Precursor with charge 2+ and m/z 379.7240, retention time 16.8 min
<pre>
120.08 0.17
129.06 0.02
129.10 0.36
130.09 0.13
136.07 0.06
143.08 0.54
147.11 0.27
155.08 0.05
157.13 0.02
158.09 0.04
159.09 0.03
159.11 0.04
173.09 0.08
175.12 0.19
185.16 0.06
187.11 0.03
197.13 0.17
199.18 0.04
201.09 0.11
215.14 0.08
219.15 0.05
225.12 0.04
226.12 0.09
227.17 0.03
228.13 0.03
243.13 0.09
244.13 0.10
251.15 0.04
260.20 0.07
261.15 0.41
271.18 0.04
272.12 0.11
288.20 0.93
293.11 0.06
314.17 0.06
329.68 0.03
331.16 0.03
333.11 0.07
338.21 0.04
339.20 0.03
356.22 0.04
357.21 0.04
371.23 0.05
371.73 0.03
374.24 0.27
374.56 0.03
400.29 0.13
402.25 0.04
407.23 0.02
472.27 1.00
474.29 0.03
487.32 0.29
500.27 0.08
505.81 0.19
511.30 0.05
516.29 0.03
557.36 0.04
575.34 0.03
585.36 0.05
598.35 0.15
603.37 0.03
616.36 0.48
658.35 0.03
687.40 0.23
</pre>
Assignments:
147.11	y(1)
261.15	y(2)
374.24	y(3)
487.32	y(4)
616.36	y(5)
687.40	y(6)
143.08	b(2)
272.12	b(3)
129.10	y(1)-H2O
130.09	y(1)-NH3
357.21	y(3)-NH3
598.35	y(5)-H2O
244.13	a(3)
314.17	AEL internal
338.21	ELL-H2O internal
356.22	ELL internal
Putative peptide: AAELLNK 99%
Mods: none; Calculated monoisotopic mass: 757.4334 Da; Error: +0.1 ppm; Bonds covered: 6 of 6; Protein match: DNA replication licensing factor mcm-6 (mcm-6, P34647); Position in protein: 651-657; Species: Caenorhabditis elegans; Order taken from the database: none

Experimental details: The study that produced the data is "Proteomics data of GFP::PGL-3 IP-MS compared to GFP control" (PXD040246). Source organism: Caenorhabditis elegans. Conditions of this sample: material: embryos; treatment: heat stress (26 °C); extract: GFP-Trap immunoprecipitation. Digestion enzyme: trypsin. These are HCD spectra acquired on Orbitrap Exploris 480.